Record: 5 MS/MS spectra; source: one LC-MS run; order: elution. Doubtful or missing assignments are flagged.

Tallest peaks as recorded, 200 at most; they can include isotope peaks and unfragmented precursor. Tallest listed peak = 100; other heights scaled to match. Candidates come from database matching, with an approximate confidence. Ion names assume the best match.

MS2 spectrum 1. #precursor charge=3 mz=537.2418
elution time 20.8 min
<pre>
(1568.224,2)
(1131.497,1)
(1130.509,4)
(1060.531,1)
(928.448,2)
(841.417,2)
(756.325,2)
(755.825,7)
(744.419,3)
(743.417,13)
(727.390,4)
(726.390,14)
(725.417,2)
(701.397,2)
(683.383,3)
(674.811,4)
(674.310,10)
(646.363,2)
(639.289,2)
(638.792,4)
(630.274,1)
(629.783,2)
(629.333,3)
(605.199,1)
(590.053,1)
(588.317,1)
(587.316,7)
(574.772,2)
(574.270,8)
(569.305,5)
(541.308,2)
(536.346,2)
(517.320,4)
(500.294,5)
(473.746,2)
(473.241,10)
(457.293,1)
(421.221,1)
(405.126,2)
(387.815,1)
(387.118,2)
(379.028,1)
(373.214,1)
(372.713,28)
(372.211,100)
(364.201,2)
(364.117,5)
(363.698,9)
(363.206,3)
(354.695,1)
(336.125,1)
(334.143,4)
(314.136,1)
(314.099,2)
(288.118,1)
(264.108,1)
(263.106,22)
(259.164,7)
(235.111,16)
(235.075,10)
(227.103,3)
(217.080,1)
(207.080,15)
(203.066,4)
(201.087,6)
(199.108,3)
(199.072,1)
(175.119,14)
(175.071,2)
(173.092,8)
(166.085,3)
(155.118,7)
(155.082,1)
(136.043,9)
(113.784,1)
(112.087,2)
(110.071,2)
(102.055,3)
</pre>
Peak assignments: [(175.119, "y1"), (517.320, "y4"), (259.164, "y4^2"), (646.363, "y5"), (743.417, "y6"), (372.211, "y6^2"), (473.241, "y8^2"), (574.270, "y10^2"), (638.792, "y11^2"), (674.310, "y12^2"), (755.825, "y13^2"), (263.106, "b2"), (334.143, "b3"), (500.294, "y4-NH3"), (629.333, "y5-NH3"), (726.390, "y6-NH3"), (363.206, "y6-H2O^2"), (363.698, "y6-NH3^2"), (841.417, "y7-NH3"), (928.448, "y8-NH3"), (1130.509, "y10-NH3"), (629.783, "y11-H2O^2"), (630.274, "y11-NH3^2"), (235.111, "a2"), (173.092, "int. AE-CO"), (175.071, "int. SD-CO"), (199.072, "int. ES-H2O"), (199.108, "int. PE-CO"), (201.087, "int. AE"), (203.066, "int. SD"), (207.080, "int. M(diox)A-CO"), (217.080, "int. ES"), (227.103, "int. PE"), (235.075, "int. M(diox)A"), (288.118, "int. AES"), (314.136, "int. PES"), (364.117, "int. M(diox)AE"), (405.126, "int. SDSD"), (569.305, "int. PESVR"), (102.055, "E immonium"), (112.087, "R-NH3 immonium"), (264.108, "b2 13C"), (364.201, "y6-NH3^2 13C"), (372.713, "y6^2 13C"), (373.214, "y6^2 13C2"), (473.746, "y8^2 13C"), (574.772, "y10^2 13C"), (639.289, "y11^2 13C"), (674.811, "y12^2 13C"), (727.390, "y6-NH3 13C"), (744.419, "y6 13C"), (756.325, "y13^2 13C")]
First choice: VM(diox)AESDSDPESVRR 90%
Mass error: -0.9 ppm; Backbone bonds with an ion: 9 of 13; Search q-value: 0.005; Observed mass: 1608.704 Da

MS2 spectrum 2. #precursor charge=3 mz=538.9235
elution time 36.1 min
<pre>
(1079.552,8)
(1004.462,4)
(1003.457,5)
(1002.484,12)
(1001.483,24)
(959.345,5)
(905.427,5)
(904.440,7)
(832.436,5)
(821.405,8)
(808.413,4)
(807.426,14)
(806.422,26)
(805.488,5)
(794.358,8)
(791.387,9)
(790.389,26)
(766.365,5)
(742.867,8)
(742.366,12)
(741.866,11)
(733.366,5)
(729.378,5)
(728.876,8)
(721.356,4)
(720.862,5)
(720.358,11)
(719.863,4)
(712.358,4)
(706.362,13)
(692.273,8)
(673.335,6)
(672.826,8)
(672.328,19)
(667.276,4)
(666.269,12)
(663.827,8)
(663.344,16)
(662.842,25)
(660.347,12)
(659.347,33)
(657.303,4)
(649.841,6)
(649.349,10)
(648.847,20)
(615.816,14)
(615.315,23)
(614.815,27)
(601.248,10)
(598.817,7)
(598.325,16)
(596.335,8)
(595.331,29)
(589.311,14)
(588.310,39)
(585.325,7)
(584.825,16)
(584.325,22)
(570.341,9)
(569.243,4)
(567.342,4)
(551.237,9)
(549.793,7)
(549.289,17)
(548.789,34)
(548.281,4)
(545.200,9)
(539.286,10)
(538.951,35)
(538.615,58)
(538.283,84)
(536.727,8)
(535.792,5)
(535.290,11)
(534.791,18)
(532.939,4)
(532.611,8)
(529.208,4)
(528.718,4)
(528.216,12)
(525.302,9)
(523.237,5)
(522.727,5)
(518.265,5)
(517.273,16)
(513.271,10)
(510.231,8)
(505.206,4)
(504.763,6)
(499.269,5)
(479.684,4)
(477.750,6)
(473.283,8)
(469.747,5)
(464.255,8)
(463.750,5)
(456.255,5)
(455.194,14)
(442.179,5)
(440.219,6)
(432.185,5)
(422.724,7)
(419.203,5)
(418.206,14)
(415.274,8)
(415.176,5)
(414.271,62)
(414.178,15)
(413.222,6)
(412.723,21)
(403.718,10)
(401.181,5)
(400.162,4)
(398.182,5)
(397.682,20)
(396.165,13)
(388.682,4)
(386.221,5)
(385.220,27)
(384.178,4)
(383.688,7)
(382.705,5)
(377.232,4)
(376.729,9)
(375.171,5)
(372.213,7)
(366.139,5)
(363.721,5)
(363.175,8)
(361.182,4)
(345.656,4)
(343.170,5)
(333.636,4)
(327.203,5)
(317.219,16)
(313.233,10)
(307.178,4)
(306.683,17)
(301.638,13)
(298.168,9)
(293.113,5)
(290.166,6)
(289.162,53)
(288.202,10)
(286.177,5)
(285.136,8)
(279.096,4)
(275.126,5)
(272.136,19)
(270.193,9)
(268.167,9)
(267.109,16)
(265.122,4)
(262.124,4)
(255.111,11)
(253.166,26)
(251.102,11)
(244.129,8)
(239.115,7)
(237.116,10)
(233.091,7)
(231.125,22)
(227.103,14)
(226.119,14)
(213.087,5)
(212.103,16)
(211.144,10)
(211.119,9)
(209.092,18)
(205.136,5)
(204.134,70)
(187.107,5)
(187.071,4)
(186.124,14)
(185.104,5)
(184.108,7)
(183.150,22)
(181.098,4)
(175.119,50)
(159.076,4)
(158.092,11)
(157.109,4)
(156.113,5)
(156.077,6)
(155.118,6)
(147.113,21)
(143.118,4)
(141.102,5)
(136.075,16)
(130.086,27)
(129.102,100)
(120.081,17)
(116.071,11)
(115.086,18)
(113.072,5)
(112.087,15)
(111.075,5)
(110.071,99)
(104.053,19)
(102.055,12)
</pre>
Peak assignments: [(147.113, "y1"), (204.134, "y2"), (317.219, "y3"), (414.271, "y4"), (821.405, "y7"), (244.129, "b2"), (510.231, "b4"), (657.303, "b5"), (794.358, "b6"), (397.682, "b6^2"), (455.194, "b7^2"), (536.727, "b8^2"), (601.248, "b9^2"), (129.102, "y1-H2O"), (130.086, "y1-NH3"), (186.124, "y2-H2O"), (187.107, "y2-NH3"), (525.302, "y5-H2O"), (226.119, "b2-H2O"), (227.103, "b2-NH3"), (363.175, "b3-H2O"), (388.682, "b6-H2O^2"), (528.216, "b8-NH3^2"), (766.365, "a6"), (268.167, "int. PLG"), (396.165, "int. HEF-H2O"), (400.162, "int. FHN(deam)"), (414.178, "int. HEF"), (529.208, "int. EFHN(deam)"), (545.200, "int. HN(deam)YE"), (551.237, "int. HEFH"), (102.055, "E immonium"), (110.071, "H immonium"), (120.081, "F immonium"), (136.075, "Y immonium"), (111.075, "H immonium 13C"), (205.136, "y2 13C"), (398.182, "b6^2 13C"), (415.274, "y4 13C"), (528.718, "b8-NH3^2 13C")]
First choice: DKHEFHN(deam)YEPLGK 99%
Mass error: +0.8 ppm; Backbone bonds with an ion: 10 of 12; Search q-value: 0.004; Observed mass: 1613.749 Da

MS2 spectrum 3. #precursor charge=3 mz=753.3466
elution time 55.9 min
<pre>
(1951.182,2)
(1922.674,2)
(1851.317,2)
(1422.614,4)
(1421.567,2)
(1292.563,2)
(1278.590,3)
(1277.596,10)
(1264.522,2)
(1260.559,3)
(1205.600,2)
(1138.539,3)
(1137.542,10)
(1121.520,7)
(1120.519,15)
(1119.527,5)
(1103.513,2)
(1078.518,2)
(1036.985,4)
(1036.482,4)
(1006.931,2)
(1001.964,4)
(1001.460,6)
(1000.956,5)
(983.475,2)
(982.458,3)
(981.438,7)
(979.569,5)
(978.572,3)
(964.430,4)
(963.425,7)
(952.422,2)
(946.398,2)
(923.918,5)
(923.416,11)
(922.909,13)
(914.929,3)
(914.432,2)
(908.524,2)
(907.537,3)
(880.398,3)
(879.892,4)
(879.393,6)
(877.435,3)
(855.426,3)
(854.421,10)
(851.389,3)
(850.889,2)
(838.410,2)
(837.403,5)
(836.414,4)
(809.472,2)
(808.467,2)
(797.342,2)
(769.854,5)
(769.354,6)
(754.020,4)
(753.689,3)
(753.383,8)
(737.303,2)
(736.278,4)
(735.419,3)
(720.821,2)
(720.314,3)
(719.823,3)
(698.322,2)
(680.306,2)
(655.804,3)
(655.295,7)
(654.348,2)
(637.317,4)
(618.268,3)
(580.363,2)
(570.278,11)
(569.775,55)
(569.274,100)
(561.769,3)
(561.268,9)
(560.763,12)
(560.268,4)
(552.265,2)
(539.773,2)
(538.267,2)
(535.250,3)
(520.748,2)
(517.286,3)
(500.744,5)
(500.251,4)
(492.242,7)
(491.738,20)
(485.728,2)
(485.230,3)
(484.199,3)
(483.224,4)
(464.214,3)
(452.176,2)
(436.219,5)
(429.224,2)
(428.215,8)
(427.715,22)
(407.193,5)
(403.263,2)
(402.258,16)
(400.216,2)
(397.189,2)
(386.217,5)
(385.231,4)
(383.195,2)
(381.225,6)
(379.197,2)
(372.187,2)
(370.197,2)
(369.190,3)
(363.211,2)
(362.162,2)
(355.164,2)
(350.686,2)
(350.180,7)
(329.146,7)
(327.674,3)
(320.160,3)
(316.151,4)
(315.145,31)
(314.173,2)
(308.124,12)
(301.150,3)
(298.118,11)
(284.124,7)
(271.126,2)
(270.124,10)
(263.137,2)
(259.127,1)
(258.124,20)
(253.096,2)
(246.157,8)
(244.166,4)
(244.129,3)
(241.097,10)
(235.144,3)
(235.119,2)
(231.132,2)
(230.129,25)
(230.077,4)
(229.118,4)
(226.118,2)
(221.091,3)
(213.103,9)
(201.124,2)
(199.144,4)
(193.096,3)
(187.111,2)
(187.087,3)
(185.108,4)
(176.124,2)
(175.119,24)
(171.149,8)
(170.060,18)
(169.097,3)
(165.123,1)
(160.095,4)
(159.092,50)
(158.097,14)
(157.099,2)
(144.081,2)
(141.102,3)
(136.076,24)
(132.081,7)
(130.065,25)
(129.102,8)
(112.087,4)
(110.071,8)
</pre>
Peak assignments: [(175.119, "y1"), (402.258, "y3"), (517.286, "y4"), (654.348, "y5"), (327.674, "y5^2"), (854.421, "y7"), (427.715, "y7^2"), (485.230, "y8^2"), (520.748, "y9^2"), (1137.542, "y10"), (569.274, "y10^2"), (655.295, "y12^2"), (719.823, "y13^2"), (769.354, "y14^2"), (850.889, "y15^2"), (879.393, "y16^2"), (922.909, "y17^2"), (1000.956, "y19^2"), (1036.482, "y20^2"), (258.124, "b2"), (315.145, "b3"), (385.231, "y3-NH3"), (500.251, "y4-NH3"), (637.317, "y5-NH3"), (383.195, "y6-H2O^2"), (836.414, "y7-H2O"), (837.403, "y7-NH3"), (952.422, "y8-NH3"), (1119.527, "y10-H2O"), (1120.519, "y10-NH3"), (560.268, "y10-H2O^2"), (560.763, "y10-NH3^2"), (618.268, "y11-NH3^2"), (1292.563, "y12-NH3"), (963.425, "y18-H2O^2"), (230.129, "a2"), (129.102, "int. GV-CO"), (141.102, "int. PA-CO"), (157.099, "int. GV"), (169.097, "int. PA"), (193.096, "int. GY-CO"), (201.124, "int. VE-CO"), (221.091, "int. GY"), (226.118, "int. GVS-H2O"), (229.118, "int. VE"), (235.144, "int. YV-CO"), (244.129, "int. GVS"), (263.137, "int. YV"), (284.124, "int. DPA"), (301.150, "int. GVSG"), (308.124, "int. SGY"), (320.160, "int. GYV"), (355.164, "int. PADA"), (407.193, "int. VSGY"), (110.071, "H immonium"), (112.087, "R-NH3 immonium"), (136.076, "Y immonium"), (159.092, "W immonium"), (160.095, "W immonium 13C"), (176.124, "y1 13C"), (231.132, "a2 13C"), (259.127, "b2 13C"), (316.151, "b3 13C"), (403.263, "y3 13C"), (428.215, "y7^2 13C"), (485.728, "y8^2 13C"), (561.268, "y10-NH3^2 13C"), (561.769, "y10-NH3^2 13C2"), (569.775, "y10^2 13C"), (570.278, "y10^2 13C2"), (769.854, "y14^2 13C"), (838.410, "y7-NH3 13C"), (851.389, "y15^2 13C"), (855.426, "y7 13C"), (879.892, "y16^2 13C"), (880.398, "y16^2 13C2"), (923.416, "y17^2 13C"), (923.918, "y17^2 13C2"), (1001.460, "y19^2 13C"), (1001.964, "y19^2 13C2"), (1036.985, "y20^2 13C"), (1121.520, "y10-NH3 13C"), (1138.539, "y10 13C")]
First choice: WAGVSGYVEGDPADAEHDARR 75%
Observed mass: 2257.018 Da

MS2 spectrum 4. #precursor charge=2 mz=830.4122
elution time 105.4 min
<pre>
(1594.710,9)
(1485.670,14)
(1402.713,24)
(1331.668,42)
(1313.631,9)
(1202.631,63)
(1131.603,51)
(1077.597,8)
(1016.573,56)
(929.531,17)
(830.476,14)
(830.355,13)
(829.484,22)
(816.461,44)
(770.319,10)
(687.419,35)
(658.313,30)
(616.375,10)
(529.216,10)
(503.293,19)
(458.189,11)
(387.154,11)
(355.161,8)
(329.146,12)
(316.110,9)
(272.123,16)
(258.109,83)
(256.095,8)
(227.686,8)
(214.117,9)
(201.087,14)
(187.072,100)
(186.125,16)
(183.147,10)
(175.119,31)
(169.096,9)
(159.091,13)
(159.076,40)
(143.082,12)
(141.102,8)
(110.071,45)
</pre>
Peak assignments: no ion series assigned
First choice: unassigned
Observed mass: 1658.810 Da

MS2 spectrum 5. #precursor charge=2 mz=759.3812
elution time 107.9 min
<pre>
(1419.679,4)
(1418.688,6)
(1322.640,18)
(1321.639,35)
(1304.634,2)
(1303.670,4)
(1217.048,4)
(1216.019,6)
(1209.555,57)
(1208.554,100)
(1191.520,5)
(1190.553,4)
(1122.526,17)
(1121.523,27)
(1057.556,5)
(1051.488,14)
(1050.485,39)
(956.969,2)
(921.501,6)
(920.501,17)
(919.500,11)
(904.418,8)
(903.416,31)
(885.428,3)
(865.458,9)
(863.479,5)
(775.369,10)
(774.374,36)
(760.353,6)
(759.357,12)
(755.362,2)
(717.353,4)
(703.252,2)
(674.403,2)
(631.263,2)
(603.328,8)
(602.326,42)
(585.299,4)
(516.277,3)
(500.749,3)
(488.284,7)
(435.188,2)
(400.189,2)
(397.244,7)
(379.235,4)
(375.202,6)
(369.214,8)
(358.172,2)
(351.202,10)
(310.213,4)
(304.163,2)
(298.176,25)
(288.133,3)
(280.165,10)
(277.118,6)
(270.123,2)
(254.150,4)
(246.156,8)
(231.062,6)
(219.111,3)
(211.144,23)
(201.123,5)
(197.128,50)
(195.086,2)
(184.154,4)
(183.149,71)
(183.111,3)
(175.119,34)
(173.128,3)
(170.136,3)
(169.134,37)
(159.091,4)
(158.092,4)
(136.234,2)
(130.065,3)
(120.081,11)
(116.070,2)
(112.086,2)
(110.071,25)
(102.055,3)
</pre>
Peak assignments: [(175.119, "y1"), (304.163, "y2"), (375.202, "y3"), (488.284, "y4"), (602.326, "y5"), (717.353, "y6"), (774.374, "y7"), (903.416, "y8"), (1050.485, "y9"), (1121.523, "y10"), (1208.554, "y11"), (1321.639, "y12"), (1418.688, "y13"), (197.128, "b2"), (310.213, "b3"), (397.244, "b4"), (158.092, "y1-NH3"), (358.172, "y3-NH3"), (585.299, "y5-NH3"), (1190.553, "y11-H2O"), (1191.520, "y11-NH3"), (379.235, "b4-H2O"), (169.134, "a2"), (173.128, "int. IS-CO"), (183.149, "int. PI-CO"), (201.123, "int. IS"), (211.144, "int. PI"), (219.111, "int. AF"), (277.118, "int. FE"), (280.165, "int. PIS-H2O"), (298.176, "int. PIS"), (369.214, "int. PISA"), (435.188, "int. SAFE"), (102.055, "E immonium"), (112.086, "R-NH3 immonium"), (120.081, "F immonium"), (170.136, "a2 13C"), (184.154, "int. PI-CO 13C"), (603.328, "y5 13C"), (904.418, "y8 13C"), (1051.488, "y9 13C"), (1122.526, "y10 13C"), (1209.555, "y11 13C"), (1322.640, "y12 13C"), (1419.679, "y13 13C")]
First choice: VPISAFEGDNIAER 99%
Mass error: -2.8 ppm; Backbone bonds with an ion: 13 of 13; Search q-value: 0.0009; Observed mass: 1516.748 Da

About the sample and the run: Species of origin: Haloferax volcanii. The peptides come from proteins digested with trypsin. Tandem mass spectra were obtained on LTQ Orbitrap Velos by means of HCD fragmentation.